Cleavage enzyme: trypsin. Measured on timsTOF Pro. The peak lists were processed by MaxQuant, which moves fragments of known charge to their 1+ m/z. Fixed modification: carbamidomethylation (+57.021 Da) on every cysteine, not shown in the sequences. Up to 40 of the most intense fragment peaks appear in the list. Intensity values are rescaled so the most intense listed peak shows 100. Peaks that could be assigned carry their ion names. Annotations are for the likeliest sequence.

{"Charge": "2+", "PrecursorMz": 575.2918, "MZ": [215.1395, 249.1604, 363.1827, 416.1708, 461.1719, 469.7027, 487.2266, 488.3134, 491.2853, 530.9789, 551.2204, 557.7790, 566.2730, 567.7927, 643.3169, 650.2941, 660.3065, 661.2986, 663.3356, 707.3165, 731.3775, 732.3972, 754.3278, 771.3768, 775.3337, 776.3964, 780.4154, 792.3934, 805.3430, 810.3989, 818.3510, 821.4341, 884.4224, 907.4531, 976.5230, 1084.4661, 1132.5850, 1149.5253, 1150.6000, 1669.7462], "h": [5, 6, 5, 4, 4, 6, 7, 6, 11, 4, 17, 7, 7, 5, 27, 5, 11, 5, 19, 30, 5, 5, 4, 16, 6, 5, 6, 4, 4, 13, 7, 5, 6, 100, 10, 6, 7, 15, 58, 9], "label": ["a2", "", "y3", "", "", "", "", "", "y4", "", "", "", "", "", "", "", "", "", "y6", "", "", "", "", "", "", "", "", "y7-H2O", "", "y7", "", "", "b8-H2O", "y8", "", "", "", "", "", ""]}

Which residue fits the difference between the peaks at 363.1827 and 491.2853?
The spacing comes out at 128.1026. That corresponds to lysine (K), residue mass 128.0950.

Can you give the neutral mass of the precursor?
1148.569 Da, where the mass equals 2 times (m/z − 1.00728).

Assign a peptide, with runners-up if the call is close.
ELPFGDKDTK
Assignment confidence: near certain

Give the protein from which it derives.
Cold shock domain-containing protein E1 (CSDE1, O75534), residues 296 to 305.

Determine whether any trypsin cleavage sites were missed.
1 missed, following K7.

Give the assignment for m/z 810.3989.
Peak at m/z 810.3989, assigned y7: the last 7 residues (FGDKDTK), charge 1+.

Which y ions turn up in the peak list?
y3, y4, y6, y7 and y8.